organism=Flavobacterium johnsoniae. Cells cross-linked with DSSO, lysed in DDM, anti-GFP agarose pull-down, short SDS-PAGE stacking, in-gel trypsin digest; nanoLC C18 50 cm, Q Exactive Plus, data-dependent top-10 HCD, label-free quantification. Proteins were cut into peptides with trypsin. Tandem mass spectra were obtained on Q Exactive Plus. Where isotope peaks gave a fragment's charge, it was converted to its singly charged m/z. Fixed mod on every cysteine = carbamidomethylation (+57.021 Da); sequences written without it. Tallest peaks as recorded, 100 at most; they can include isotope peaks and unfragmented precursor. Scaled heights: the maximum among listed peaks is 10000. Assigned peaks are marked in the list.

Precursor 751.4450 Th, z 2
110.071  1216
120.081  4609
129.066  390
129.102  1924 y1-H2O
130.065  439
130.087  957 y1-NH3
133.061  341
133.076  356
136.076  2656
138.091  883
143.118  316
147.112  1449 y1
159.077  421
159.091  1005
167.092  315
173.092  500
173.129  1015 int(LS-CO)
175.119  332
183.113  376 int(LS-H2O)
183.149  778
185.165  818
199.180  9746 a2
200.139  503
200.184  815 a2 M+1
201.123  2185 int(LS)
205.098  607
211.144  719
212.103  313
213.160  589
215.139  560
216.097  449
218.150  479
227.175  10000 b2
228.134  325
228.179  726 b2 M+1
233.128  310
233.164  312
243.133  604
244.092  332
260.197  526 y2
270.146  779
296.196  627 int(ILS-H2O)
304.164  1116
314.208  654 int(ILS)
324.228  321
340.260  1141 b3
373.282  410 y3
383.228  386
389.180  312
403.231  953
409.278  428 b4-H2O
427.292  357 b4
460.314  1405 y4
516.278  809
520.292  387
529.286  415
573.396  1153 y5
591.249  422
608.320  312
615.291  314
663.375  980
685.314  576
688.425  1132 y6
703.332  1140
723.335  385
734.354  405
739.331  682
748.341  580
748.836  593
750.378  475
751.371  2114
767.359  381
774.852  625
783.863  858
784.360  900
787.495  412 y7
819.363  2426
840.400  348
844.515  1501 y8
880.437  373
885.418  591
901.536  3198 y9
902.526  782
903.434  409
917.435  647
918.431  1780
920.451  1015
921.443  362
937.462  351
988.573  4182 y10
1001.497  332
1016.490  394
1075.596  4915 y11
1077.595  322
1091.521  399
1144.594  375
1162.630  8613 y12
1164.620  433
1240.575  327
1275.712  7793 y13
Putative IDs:
#1 LILSSSGGVDLSLLK (high)
Mods: none
Theoretical neutral mass: 1500.8763 Da
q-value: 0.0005
Protein: Peptidase family S33 (Fjoh_0689, A5FM48)
Measured neutral mass: 1500.875 Da